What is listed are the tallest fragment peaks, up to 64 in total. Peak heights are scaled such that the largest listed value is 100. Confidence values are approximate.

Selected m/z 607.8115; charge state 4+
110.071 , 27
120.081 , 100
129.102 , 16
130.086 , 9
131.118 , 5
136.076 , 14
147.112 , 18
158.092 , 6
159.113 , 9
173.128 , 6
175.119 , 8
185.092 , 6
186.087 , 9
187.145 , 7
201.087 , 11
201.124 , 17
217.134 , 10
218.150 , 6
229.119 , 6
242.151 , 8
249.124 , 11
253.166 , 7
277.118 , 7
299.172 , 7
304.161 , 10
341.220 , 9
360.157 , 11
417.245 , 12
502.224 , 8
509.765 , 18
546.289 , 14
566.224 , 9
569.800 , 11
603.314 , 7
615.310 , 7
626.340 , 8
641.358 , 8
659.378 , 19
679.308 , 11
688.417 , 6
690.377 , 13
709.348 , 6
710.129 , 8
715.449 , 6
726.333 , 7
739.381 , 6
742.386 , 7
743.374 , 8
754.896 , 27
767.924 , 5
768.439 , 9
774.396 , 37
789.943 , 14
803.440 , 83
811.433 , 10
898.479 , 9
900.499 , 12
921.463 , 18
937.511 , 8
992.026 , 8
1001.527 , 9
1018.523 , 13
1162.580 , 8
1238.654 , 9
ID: RLLEEFVNHIQELQIM(ox)DER
How sure: confident
Mods: oxidation on M16
Molecular formula: C105H170N30O34S
Intensity explained: 34%
Bond coverage: 11 of 18
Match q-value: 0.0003
Precursor neutral mass: 2427.217 Da
Order not fixed by the main ion series: R1-E5, F6-N8, M16-D17
Fragment assignments: y1 (175.119), y2 (304.161), y4 (566.224), y5 (679.308), b5 (641.358), b8 (1001.527), b9++ (569.800), b10++ (626.340), b11++ (690.377), b12++ (754.896), b13++ (811.433), y1-NH3 (158.092), y4-CH4SO (502.224), y5-CH4SO (615.310), b2-NH3 (253.166), precursor-H2O++++ (603.314), imm. H (110.071), imm. F (120.081)
Apparently also in the isolation window: IRLFSADPFDLEAQAK/3 at m/z 607.66, with y1 (147.112), y2 (218.150), y4 (417.245), y5 (546.289), b6 (688.417), y7 (774.396), b7 (803.440), y8 (921.463), y9 (1018.523), b10 (1162.580)

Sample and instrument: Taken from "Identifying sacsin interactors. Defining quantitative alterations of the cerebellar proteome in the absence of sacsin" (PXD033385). Organisms in this study: Homo sapiens and Mus musculus. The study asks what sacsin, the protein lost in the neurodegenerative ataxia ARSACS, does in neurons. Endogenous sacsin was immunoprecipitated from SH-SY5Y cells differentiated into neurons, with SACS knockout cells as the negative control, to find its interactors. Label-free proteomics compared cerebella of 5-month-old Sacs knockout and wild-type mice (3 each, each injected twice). Proteins were proteolysed with trypsin. Fragmentation was carried out by HCD.